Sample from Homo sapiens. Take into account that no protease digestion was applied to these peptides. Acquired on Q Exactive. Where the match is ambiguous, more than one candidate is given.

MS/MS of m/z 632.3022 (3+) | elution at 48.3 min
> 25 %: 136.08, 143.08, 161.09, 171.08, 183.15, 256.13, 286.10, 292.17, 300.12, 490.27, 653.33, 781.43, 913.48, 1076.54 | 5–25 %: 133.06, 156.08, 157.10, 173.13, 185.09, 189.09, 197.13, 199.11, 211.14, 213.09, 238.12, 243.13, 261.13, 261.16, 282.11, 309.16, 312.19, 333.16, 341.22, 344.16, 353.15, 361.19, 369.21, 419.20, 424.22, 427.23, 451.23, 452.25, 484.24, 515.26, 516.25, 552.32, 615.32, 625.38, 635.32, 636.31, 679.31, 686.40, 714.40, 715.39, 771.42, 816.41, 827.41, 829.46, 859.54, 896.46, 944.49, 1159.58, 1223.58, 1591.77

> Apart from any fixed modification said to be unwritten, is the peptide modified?
Yes, specifically oxidation on M8.

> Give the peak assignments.
- y1, 133.06
- y2, 261.16
- y3, 424.22
- y4, 552.32
- y7, 913.48
- y8, 1076.54
- y9, 1223.58
- b2, 189.09
- y7-NH3, 896.46
- y9-CH4SO, 1159.58
- b2-H2O, 171.08
- b3-H2O, 286.10
- a2, 161.09
- int. PSA-H2O, 238.12
- int. PSA, 256.13
- int. DPS-H2O, 282.11
- int. DPS, 300.12
- int. PSAL, 369.21
- int. SALM(+15.99), 419.20
- int. PTYK, 490.27
- int. PSALM(+15.99), 516.25
- int. PTYKY, 653.33
- int. PSALM(+15.99)Y, 679.31
- int. PTYKYK, 781.43
- immonium Y, 136.08

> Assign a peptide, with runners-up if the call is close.
STDPSALM(+15.99)YPTYKYKN
Reliability: 99%

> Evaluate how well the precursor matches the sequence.
Using the theoretical m/z of 632.3012, one obtains an error of +1.5 ppm.

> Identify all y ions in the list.
y1, y2, y3, y4, y7, y8 and y9.